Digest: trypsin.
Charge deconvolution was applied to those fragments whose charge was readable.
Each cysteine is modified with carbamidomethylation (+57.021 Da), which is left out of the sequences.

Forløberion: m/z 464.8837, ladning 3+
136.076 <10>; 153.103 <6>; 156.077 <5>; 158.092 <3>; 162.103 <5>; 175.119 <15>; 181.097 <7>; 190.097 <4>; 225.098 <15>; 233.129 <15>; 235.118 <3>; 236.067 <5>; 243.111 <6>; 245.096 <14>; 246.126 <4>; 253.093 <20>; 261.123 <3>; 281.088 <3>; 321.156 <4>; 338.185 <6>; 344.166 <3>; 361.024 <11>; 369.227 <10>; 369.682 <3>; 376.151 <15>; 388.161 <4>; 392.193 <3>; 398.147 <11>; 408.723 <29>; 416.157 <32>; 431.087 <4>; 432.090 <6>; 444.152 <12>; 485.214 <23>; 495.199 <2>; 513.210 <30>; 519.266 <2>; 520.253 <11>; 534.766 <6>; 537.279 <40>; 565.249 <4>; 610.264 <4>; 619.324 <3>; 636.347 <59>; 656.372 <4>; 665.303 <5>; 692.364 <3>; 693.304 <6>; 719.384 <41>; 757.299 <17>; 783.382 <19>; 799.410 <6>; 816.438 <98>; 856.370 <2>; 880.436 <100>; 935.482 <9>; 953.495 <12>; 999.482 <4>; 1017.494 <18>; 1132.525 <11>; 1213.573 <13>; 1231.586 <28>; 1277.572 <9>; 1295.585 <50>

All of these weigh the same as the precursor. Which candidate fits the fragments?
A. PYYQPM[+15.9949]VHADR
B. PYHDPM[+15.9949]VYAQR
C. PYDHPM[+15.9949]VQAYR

Candidate C. Compare the matched b and y ions: 5 for A, 13 for B and 16 for C.

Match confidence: near certain, 99%
Labelled peaks: 136.08 immonium Y | 158.09 y1-17 | 175.12 y1 | 225.10 int(DH-28) | 233.13 a2 | 235.12 int(HP) | 243.11 b2-18 | 245.10 int(PM[+15.9949]) | 253.09 int(DH) | 261.12 b2 | 321.16 y2-17 | 338.19 y2 | 344.17 int(PM[+15.9949]V) | 376.15 b3 | 392.19 y6(2+) | 416.16 int(YDH) | 485.21 a4 | 495.20 b4-18 | 513.21 b4 | 519.27 y4-18 | 520.25 y4-17 | 537.28 y4 | 610.26 b5 | 619.32 y5-17 | 636.35 y5 | 693.30 b6-64 | 719.38 y6-64 | 757.30 b6 | 783.38 y6 | 816.44 y7-64 | 856.37 b7 | 880.44 y7 | 953.50 y8-64 | 1017.49 y8 | 1132.53 y9 | 1231.59 y10-64 | 1277.57 y10-18 | 1295.59 y10